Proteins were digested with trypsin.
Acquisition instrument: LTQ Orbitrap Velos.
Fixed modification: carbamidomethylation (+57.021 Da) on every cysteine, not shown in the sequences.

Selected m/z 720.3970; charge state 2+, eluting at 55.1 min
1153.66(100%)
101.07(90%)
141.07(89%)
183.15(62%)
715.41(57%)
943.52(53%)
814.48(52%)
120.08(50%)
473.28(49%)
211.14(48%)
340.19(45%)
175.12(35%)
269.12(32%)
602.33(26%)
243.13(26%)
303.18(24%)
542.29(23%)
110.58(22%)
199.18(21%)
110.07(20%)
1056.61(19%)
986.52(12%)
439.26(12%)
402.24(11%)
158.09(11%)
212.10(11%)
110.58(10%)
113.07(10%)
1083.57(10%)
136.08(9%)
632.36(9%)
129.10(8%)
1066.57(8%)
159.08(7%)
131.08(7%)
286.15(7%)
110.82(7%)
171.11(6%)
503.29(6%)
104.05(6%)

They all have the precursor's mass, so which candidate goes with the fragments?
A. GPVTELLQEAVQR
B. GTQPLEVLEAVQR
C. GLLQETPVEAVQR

B, i.e. GTQPLEVLEAVQR.

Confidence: confident
Annotation: {"101.07": "imm(Q)", "131.08": "a2", "141.07": "b2-H2O", "158.09": "y1-NH3", "159.08": "b2", "171.11": "AV internal", "175.12": "y1", "183.15": "PL-CO internal", "211.14": "PL internal", "243.13": "LE internal", "269.12": "b3-H2O", "286.15": "y2-NH3", "303.18": "y2", "340.19": "PLE internal", "402.24": "y3", "439.26": "PLEV internal", "473.28": "y4", "602.33": "y5", "632.36": "y11-H2O++", "715.41": "y6", "814.48": "y7", "943.52": "y8", "1056.61": "y9", "1153.66": "y10"}